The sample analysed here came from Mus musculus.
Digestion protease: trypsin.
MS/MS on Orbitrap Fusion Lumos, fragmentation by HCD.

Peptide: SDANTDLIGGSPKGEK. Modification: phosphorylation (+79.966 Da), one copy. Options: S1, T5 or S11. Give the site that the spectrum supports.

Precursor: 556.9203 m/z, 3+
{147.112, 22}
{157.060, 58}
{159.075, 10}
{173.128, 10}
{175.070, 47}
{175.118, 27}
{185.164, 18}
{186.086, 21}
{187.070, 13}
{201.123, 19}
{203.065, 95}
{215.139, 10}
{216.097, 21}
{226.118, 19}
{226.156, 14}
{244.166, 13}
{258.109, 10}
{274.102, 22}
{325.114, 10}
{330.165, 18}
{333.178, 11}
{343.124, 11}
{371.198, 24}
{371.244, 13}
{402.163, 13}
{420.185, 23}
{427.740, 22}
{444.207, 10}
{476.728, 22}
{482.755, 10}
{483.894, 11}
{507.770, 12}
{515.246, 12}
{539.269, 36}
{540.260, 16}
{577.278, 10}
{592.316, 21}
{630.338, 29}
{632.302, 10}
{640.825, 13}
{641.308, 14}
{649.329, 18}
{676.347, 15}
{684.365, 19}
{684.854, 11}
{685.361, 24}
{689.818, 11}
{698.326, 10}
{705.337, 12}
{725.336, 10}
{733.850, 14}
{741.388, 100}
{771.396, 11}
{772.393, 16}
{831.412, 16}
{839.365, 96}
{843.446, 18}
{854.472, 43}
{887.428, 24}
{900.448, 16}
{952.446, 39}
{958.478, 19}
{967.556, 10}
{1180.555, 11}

site: S11 | peptide: SDANTDLIGGS[Phospho]PKGEK. There is a fit between y8^2 at 420.185, y8 at 839.365 and y9 at 952.446 and S11, and none between y8^2 at 420.185, y8 at 839.365 and y9 at 952.446 and T5. b2 at 203.065, y8 at 839.365 and y9 at 952.446 will fit S11 but will not fit S1.

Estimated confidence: 99%
Assigned peaks: 741.388 (y8-H3PO4) | 839.365 (y8) | 203.065 (b2) | 175.070 (a2) | 854.472 (y9-H3PO4) | 952.446 (y9) | 371.198 (y8-H3PO4^2) | 420.185 (y8^2) | 147.112 (y1) | 476.728 (y9^2) | 274.102 (b3) | 427.740 (y9-H3PO4^2) | 592.316 (y12-H3PO4^2) | 186.086 (int AN) | 216.097 (int NT) | 684.365 (y7-H3PO4) | 330.165 (int TDL) | 641.308 (y12^2) | 733.850 (y14^2) | 226.156 (int PK) | 187.070 (int DA) | 402.163 (int DANT) | 1180.555 (y11) | 684.854 (y14-H3PO4^2) | 689.818 (y13-NH3^2) | 333.178 (y3) | 159.075 (int DA-CO) | 632.302 (y12-H2O^2) | 967.556 (y10-H3PO4) | 698.326 (y13^2) | 444.207 (int NTDL)